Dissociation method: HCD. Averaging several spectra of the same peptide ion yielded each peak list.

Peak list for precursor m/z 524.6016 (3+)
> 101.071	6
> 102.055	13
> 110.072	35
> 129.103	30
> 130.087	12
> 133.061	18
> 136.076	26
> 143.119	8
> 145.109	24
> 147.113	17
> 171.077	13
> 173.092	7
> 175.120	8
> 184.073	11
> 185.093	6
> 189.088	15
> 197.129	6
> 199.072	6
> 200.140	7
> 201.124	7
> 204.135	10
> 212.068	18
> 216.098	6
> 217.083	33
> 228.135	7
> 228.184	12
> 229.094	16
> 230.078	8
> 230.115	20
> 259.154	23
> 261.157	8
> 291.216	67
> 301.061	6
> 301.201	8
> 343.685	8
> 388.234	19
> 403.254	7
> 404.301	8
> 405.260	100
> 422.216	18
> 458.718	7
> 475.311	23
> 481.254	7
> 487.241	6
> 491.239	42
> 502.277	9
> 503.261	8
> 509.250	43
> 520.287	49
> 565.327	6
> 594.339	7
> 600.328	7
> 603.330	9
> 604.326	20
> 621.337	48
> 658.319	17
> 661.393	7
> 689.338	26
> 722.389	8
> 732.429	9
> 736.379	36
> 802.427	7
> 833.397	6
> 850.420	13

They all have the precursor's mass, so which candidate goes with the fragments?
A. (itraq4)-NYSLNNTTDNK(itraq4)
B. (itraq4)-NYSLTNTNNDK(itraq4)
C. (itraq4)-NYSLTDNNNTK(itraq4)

A, peptide (itraq4)-NYSLNNTTDNK(itraq4).

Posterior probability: 99%
Assignments: {"y2": 405.260, "y1": 291.216, "y3": 520.287, "y4": 621.337, "b3": 509.250, "b3-H2O": 491.239, "b5": 736.379, "int. TD": 217.083, "imm. Y": 136.076, "cleaved tag": 145.109, "b1": 259.154, "b4-H2O": 604.326, "y2-NH3": 388.234, "b2": 422.216, "int. NN": 229.094, "int. TD-CO": 189.088, "b6": 850.420, "y4-H2O": 603.330, "y3-H2O": 502.277, "y5": 722.389, "int. DN": 230.078, "y3-NH3": 503.261, "int. LN": 228.135, "a3": 481.254, "int. LN-CO": 200.140, "int. SL": 201.124, "b6-NH3": 833.397, "int. TD-H2O": 199.072, "int. NT": 216.098}